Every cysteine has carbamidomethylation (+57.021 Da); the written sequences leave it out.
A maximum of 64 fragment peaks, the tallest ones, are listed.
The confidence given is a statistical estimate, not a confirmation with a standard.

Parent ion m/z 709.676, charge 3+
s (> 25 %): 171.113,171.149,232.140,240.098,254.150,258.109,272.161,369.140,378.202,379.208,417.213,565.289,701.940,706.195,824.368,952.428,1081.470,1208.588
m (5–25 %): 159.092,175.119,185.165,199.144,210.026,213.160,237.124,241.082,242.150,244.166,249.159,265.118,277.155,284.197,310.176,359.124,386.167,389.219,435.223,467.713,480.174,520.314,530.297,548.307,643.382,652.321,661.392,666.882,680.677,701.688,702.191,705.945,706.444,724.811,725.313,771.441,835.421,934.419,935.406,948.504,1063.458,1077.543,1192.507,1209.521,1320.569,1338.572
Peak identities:
  159.092 imm. W
  171.113 b2
  175.119 y1
  232.140 y2
  237.124 internal TY-CO
  240.098 internal QE-H2O
  242.150 internal LQ
  244.166 a3
  249.159 internal YL-CO
  254.150 b3-H2O
  258.109 internal QE
  265.118 internal TY
  272.161 b3
  277.155 internal YL
  378.202 internal LTY
  379.208 y3
  386.167 internal QEQ
  417.213 b4-H2O
  435.223 b4
  467.713 y8-H2O²⁺
  520.314 a5
  530.297 b5-H2O
  548.307 b5
  565.289 y4
  643.382 b6-H2O
  652.321 y5
  661.392 b6
  724.811 y12-H2O²⁺
  725.313 y12-H2O²⁺+i
  771.441 b7-H2O
  824.368 y7
  934.419 y8-H2O
  935.406 y8-NH3
  952.428 y8
  1063.458 y9-H2O
  1081.470 y9
  1192.507 y10-NH3
  1209.521 y10
  1320.569 y11-H2O
  1338.572 y11
Candidate: GLTYLLQEQEQDGSWFGR, 99%
Modified residues: none | Molecular formula: C95H139N25O31 | Intensity explained: 69% | From protein: Squalene-hopene-cyclase (shc, P73914) | Protein positions: 479-496 | Precursor neutral mass: 2126.006 Da | Order not fixed by the main ion series: G1-L2, D12-G13

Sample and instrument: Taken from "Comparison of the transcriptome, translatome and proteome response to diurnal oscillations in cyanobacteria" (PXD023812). organism=Synechocystis sp. PCC 6803 substr. GT-I. Sample conditions: strain: PCC 6803 substrain GT-I; material: cells; medium: BG-11; setting: turbidostat photobioreactor, artificial day-night light regime, 7% CO2. Protease for the digest: trypsin. Instrument used: Q Exactive HF. Fragmentation used: HCD.